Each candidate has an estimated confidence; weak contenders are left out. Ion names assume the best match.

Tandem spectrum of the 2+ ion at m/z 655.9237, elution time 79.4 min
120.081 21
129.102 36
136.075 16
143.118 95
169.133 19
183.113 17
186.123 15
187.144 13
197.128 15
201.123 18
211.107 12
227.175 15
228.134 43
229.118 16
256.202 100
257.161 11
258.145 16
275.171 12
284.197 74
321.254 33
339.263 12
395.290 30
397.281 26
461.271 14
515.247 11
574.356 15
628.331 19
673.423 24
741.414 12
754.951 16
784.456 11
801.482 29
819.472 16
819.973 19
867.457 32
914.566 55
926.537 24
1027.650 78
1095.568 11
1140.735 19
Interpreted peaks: y(5) = 461.271, y(6) +L = 574.356, y(7) +V = 673.423, y(8) +Q = 801.482, y(9) +L = 914.566, y(10) +I = 1027.650, y(11) +L = 1140.735, b(2) +(+57.02)-IL = 284.197, b(3) +I = 397.281, y(1)-H2O = 129.102, y(2)-NH3 = 201.123, y(8)-NH3 = 784.456, a(1) = 143.118, a(2) = 256.202, LI internal = 227.175, QV internal = 228.134
Suggested sequence: (+57.02)-ILILQVLAATAK
How sure: likely
Other contenders: none in contention
Neutral mass: 1309.833 Da

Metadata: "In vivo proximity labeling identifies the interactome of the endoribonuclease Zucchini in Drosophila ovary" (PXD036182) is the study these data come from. Species sampled: Drosophila melanogaster. Sample conditions: material: ovary; genotype: transgenic Zucchini-TurboID; treatment: bait: Zucchini-TurboID; extract: streptavidin-enriched biotinylated peptides. The sample was digested using trypsin. Fragmentation: HCD; instrument: Orbitrap Eclipse.